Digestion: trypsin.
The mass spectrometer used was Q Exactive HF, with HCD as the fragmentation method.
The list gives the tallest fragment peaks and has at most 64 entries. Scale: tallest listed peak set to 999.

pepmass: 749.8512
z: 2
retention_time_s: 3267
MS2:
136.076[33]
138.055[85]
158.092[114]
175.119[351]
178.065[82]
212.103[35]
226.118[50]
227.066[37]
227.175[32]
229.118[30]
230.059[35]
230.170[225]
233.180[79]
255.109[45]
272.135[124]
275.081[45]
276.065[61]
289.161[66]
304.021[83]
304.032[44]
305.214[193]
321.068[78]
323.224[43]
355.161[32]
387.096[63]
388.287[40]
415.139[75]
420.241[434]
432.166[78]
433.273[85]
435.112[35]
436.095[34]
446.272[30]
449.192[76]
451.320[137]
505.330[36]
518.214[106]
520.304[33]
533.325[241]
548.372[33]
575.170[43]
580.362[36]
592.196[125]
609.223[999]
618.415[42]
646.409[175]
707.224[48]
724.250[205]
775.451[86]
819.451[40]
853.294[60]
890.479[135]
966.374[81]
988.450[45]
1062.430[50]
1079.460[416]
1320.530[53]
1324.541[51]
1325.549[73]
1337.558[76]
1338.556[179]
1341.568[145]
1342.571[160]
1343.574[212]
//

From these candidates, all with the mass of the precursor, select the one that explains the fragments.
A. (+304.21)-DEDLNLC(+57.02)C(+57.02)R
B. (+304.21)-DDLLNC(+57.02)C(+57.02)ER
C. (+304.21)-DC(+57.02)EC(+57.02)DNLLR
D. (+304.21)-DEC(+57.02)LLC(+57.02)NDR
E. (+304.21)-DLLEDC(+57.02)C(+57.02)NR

Answer E: (+304.21)-DLLEDC(+57.02)C(+57.02)NR. Count of matched b and y ions: 3 for A, 3 for B, 3 for C, 3 for D and 13 for E.

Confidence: 0.99
Fragment annotation:
* 158.092 = y1-NH3
* 175.119 = y1
* 227.175 = LL internal
* 272.135 = y2-NH3
* 275.081 = C(+57.02)N internal
* 276.065 = DC(+57.02) internal
* 289.161 = y2
* 305.214 = tag ion
* 321.068 = C(+57.02)C(+57.02) internal
* 420.241 = b1
* 432.166 = y3-NH3
* 435.112 = C(+57.02)C(+57.02)N internal
* 436.095 = DC(+57.02)C(+57.02) internal
* 449.192 = y3
* 505.330 = a2
* 533.325 = b2
* 592.196 = y4-NH3
* 609.223 = y4
* 618.415 = a3
* 646.409 = b3
* 707.224 = y5-NH3
* 724.250 = y5
* 775.451 = b4
* 853.294 = y6
* 890.479 = b5
* 966.374 = y7
* 1062.430 = y8-NH3
* 1079.460 = y8